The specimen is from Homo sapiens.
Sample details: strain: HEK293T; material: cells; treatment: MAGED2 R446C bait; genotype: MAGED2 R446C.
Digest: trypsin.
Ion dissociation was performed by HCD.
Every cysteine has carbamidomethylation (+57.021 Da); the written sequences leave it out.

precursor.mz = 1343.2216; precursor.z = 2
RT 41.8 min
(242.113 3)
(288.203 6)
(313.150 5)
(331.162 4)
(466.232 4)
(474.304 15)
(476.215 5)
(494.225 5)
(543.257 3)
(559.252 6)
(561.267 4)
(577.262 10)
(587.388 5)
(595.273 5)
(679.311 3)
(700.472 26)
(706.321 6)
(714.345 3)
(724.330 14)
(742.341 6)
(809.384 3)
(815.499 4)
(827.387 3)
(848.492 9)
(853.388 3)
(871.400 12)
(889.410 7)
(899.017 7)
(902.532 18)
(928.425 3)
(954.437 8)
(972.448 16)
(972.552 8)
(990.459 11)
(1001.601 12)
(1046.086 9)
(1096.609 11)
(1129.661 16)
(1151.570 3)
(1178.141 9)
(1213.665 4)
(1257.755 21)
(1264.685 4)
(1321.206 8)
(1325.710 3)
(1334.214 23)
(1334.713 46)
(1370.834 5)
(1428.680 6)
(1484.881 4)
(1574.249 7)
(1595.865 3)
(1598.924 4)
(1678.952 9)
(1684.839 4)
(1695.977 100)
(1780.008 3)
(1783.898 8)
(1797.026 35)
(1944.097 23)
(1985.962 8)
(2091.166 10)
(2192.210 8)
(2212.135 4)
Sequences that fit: {"TGTAYTFFTPNNIKQVSDLISVLR": "99%"}
Elemental formula: C122H193N31O37
Error: +4.2 ppm
Intensity explained: 90%
Bonds covered: 19 of 23
Precursor neutral mass: 2684.429 Da
Order taken from the database: T1-T3, S21-V22, L23-R24
Identified fragments: y2 288.20 | y4 474.30 | y5 587.39 | y6 700.47 | y7 815.50 | y8 902.53 | y9 1001.60 | y10 1129.66 | y11 1257.76 | y12 1370.83 | y13 1484.88 | y14 1598.92 | y15 1695.98 | y15++ 848.49 | y16 1797.03 | y16++ 899.02 | y17 1944.10 | y17++ 972.55 | y18 2091.17 | y18++ 1046.09 | y19 2192.21 | y19++ 1096.61 | y20++ 1178.14 | y21++ 1213.67 | b4 331.16 | b5 494.23 | b6 595.27 | b7 742.34 | b8 889.41 | b9 990.46 | b13 1428.68 | b15 1684.84 | b16 1783.90 | b18 1985.96 | b20 2212.14 | y15-NH3 1678.95 | y16-NH3 1780.01 | b3-H2O 242.11 | b4-H2O 313.15 | b5-H2O 476.22 | b6-H2O 577.26 | b7-H2O 724.33 | b8-H2O 871.40 | b9-H2O 972.45 | a5 466.23 | a7 714.35 | precursor-H2O++ 1334.21 | precursor-NH3++ 1334.71 | int(YTFF) 559.25